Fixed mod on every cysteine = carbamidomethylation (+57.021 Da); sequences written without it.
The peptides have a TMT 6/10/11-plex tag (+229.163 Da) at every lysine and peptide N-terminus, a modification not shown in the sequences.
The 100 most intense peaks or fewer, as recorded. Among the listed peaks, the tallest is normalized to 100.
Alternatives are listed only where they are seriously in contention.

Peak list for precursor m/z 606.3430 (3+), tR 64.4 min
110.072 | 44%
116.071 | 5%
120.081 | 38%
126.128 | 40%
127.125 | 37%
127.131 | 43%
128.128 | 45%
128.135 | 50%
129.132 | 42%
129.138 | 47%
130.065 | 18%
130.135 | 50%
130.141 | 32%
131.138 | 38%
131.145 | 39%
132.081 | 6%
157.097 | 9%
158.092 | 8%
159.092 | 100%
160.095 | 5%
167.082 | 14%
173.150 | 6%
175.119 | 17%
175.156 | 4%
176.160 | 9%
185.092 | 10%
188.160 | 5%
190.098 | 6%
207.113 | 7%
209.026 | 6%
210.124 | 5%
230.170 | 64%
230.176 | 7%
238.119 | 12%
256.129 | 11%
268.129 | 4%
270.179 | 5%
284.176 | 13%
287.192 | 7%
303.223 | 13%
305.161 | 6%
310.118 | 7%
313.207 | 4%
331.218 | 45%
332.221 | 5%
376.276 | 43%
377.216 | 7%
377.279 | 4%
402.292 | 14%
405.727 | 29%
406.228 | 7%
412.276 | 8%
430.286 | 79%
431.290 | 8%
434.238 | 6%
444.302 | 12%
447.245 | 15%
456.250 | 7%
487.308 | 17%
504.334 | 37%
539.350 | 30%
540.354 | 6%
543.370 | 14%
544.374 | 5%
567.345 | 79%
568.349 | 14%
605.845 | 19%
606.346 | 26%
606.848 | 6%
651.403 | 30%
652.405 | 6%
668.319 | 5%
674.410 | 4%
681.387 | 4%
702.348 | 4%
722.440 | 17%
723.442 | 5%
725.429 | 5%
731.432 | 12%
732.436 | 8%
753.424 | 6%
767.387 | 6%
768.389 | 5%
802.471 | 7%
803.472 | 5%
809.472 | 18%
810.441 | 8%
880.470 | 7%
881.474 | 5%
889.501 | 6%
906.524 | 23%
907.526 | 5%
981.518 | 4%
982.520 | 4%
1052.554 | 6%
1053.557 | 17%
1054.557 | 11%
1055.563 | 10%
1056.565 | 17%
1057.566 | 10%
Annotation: 110.072 [imm. H], 120.081 [imm. F], 126.128 [tag reporter], 127.125 [tag reporter], 127.131 [tag reporter], 128.128 [tag reporter], 128.135 [tag reporter], 129.132 [tag reporter], 129.138 [tag reporter], 130.135 [tag reporter], 130.141 [tag reporter], 131.138 [tag reporter], 131.145 [tag reporter], 157.097 [internal PS-CO], 159.092 [imm. W], 160.095 [imm. W isotope], 167.082 [internal PS-H2O], 185.092 [internal PS], 230.170 [whole tag], 238.119 [internal GTP-H2O], 256.129 [internal GTP], 284.176 [b3++], 303.223 [a1], 331.218 [b1], 332.221 [b1 isotope], 376.276 [y1], 377.216 [b4++], 377.279 [y1 isotope], 402.292 [a2], 405.727 [b5++], 406.228 [b5++ isotope], 412.276 [b2-H2O], 430.286 [b2], 431.290 [b2 isotope], 447.245 [b6-H2O++], 456.250 [b6++], 487.308 [y2-NH3], 504.334 [y2], 539.350 [a3], 540.354 [a3 isotope], 567.345 [b3], 568.349 [b3 isotope], 606.346 [precursor+++], 651.403 [y3], 652.405 [y3 isotope], 722.440 [y4], 723.442 [y4 isotope], 725.429 [a4], 753.424 [b4], 809.472 [y5], 810.441 [b5], 889.501 [y6-NH3], 906.524 [y6], 907.526 [y6 isotope]
Top hit: TVHWGTPSAFQK, very high
Modified residues: only the fixed ones; Formula: C79[13C]8H131N19[15N]2O21; Theoretical neutral mass: 1816.0037 Da; Intensity explained: 80%; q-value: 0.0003; Species: Homo sapiens; Neutral mass: 1816.007 Da; Order taken from the database: none

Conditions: The sample under study is from Homo sapiens. The protein sample was treated with trypsin for digestion. Instrument: Q Exactive HF (fragmentation by HCD).